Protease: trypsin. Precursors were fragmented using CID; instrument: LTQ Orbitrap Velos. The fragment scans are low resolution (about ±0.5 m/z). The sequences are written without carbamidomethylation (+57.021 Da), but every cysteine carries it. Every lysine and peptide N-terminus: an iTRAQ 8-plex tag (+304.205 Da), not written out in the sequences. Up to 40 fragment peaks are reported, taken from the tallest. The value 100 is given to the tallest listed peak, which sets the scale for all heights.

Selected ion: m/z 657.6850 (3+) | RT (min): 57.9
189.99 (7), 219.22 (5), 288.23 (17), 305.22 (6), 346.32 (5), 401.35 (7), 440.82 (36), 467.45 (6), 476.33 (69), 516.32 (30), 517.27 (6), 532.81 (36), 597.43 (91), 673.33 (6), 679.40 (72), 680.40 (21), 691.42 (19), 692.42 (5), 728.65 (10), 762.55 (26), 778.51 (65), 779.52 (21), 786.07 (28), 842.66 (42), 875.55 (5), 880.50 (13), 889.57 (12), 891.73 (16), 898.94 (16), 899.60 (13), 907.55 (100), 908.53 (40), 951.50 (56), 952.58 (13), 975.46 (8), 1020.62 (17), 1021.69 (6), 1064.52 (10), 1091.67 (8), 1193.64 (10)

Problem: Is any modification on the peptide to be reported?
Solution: Yes, dioxidation on M8.

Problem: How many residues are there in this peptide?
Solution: 12 residues in total.

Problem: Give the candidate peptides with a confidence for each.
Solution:
1. RWFIQQEM(diox)DLLR (prob. 90%)

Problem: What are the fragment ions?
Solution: 907.55 -> b4, 679.40 -> y5, 842.66 -> b10++, 908.53 -> b4 M+1, 532.81 -> y8++, 516.32 -> y4, 786.07 -> b9++, 680.40 -> y5 M+1, 288.23 -> y2, 898.94 -> b11++, 889.57 -> b4-H2O, 728.65 -> b8++, 1064.52 -> y8, 401.35 -> y3, 517.27 -> y4 M+1

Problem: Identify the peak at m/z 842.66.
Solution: What appears at m/z 842.66 is b10++, namely the first 10 residues (RWFIQQEMDL), charge 2+.

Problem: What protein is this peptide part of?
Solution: DNA primase large subunit (Prim2, O89044, Rattus norvegicus), residues 118 to 129.

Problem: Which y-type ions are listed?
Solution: y2, y3, y4, y5 and y8.